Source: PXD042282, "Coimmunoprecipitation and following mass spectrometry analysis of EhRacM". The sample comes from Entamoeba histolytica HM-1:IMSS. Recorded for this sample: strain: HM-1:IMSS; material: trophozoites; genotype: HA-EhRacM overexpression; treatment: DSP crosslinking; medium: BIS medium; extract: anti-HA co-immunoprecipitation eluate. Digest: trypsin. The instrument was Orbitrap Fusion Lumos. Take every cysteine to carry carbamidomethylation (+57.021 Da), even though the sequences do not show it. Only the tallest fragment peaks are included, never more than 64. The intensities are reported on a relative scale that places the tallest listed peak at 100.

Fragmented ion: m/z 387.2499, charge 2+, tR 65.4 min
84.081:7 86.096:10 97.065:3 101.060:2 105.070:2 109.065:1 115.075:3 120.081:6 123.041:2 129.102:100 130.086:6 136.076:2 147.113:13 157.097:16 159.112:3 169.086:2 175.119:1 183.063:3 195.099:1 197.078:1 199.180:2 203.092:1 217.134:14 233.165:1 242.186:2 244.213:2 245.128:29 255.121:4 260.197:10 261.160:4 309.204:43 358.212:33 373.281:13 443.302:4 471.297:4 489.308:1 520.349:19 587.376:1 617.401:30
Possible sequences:
- GVPFLLK: 98%
Calculated mass: 772.4847 Da | Precursor error: +0.7 ppm | Intensity explained: 90% | Source protein: Vesicle-fusing ATPase (EHI_004640, C4LYS4) | Stretches of unproven order: G1-V2
Peak annotations: 147.113: y1, 260.197: y2, 373.281: y3, 520.349: y4, 617.401: y5, 309.204: y5++, 157.097: b2, 130.086: y1-NH3, 242.186: y2-H2O, 129.102: a2, 217.134: int PF-CO, 233.165: int FL-CO, 245.128: int PF, 261.160: int FL, 358.212: int PFL, 471.297: int PFLL, 84.081: imm K-NH3, 86.096: imm L/I, 120.081: imm F